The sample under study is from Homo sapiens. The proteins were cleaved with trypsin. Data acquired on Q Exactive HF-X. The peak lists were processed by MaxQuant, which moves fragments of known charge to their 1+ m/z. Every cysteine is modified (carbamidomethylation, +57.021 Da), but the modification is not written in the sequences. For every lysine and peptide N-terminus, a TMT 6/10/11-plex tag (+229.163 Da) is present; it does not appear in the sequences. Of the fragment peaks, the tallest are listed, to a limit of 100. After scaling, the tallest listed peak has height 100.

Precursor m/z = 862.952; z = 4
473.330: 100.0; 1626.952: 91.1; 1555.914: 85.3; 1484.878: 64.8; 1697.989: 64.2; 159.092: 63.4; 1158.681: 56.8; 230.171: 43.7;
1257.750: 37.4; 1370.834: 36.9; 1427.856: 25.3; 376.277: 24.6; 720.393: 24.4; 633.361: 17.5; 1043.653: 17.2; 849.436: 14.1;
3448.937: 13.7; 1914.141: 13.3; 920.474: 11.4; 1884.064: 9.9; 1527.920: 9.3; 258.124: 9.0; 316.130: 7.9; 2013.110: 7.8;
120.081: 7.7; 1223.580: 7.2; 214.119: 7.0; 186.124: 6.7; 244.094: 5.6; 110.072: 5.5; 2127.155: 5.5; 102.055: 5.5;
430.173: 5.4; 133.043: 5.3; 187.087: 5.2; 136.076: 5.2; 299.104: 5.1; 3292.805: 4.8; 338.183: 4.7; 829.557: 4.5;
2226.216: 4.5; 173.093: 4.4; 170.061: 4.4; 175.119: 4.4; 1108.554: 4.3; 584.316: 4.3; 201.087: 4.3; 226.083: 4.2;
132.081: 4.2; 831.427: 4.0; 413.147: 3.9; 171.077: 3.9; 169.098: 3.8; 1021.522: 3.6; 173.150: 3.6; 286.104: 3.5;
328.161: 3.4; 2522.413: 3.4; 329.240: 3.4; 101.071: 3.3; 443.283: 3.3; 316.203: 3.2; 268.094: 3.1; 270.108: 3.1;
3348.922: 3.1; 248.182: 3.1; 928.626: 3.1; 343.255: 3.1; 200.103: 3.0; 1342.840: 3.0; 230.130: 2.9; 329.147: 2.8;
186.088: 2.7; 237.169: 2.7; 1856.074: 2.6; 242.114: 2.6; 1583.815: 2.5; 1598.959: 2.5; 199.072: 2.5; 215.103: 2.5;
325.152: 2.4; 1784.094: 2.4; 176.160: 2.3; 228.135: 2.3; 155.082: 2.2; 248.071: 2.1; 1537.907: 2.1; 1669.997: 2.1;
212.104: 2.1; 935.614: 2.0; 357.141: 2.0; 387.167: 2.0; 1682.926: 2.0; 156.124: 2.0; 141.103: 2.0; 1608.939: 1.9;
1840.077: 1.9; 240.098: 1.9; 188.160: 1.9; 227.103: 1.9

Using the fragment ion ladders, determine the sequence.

The precursor is at m/z 862.952, its charge is 4+, and its neutral mass is 3447.779 Da.

Reading from the C-terminal end, the y series starts at water plus a proton (19.018):
y1 376.277: +357.259 = K(+229.16)
y2 473.330: +97.053 = P
y3 633.361: +160.031 = C(+57.02)
y4 720.393: +87.032 = S
y5 849.436: +129.043 = E
y6 920.474: +71.038 = A
y7 1021.522: +101.048 = T
y8 1108.554: +87.032 = S
y9 1223.580: +115.026 = D
From the last y ion up to MH+: 2225.21 = a gap, not read here

For the b series, read from the N-terminus and start from a proton (1.007):
b1 343.255: +342.248 = L/I with the terminal +229.16
b3 829.557: +486.302 = a gap (could be E + K(+229.16), in either order)
b4 928.626: +99.069 = V
b5 1043.653: +115.027 = D
b6 1158.681: +115.028 = D
b7 1257.750: +99.069 = V
b8 1370.834: +113.084 = L/I
b9 1427.856: +57.022 = G
b10 1484.878: +57.022 = G
b11 1555.914: +71.036 = A
b12 1626.952: +71.038 = A
b13 1697.989: +71.037 = A
b14 1884.064: +186.075 = W
b15 2013.110: +129.046 = E
b16 2127.155: +114.045 = N
b17 2226.216: +99.061 = V

These steps get as far as L[486.302 Da]VDDVLGGAAAWENVDSTAESCPK, leaving the gaps open. Read L as L or I.

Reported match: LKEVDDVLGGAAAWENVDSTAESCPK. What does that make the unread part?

K(+229.16)E weighs 486.300, for the gap of 486.302.
Peptide mass: 3447.780 Da (calculated).

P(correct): 99%
Peaks accounted for: 102.06 imm(E) | 133.04 imm(C(cam)) | 155.08 int. TA-H2O | 159.09 imm(W) | 173.09 int. TA | 186.09 int. GGA | 186.12 int. NV-CO | 200.10 int. GAA | 201.09 int. AE | 214.12 int. NV | 215.10 int. VD | 226.08 int. EN-H2O | 228.14 int. LGG | 230.13 int. AW-CO | 230.17 whole tag | 237.17 y2^2 | 244.09 int. EN | 248.07 int. SC | 258.12 int. AW | 316.13 int. WE | 329.15 int. NVD | 343.26 b1 | 376.28 y1 | 387.17 int. AWE | 430.17 int. WEN | 473.33 y2 | 633.36 y3 | 720.39 y4 | 829.56 b3 | 831.43 y5-H2O | 849.44 y5 | 920.47 y6 | 928.63 b4 | 1021.52 y7 | 1043.65 b5 | 1108.55 y8 | 1158.68 b6 | 1223.58 y9 | 1257.75 b7 | 1342.84 a8 | 1370.83 b8 | 1427.86 b9 | 1484.88 b10 | 1527.92 a11 | 1537.91 b11-H2O | 1555.91 b11 | 1598.96 a12 | 1608.94 b12-H2O | 1626.95 b12 | 1670.00 a13 | 1697.99 b13 | 1856.07 a14 | 1884.06 b14 | 2013.11 b15 | 2127.16 b16 | 2226.22 b17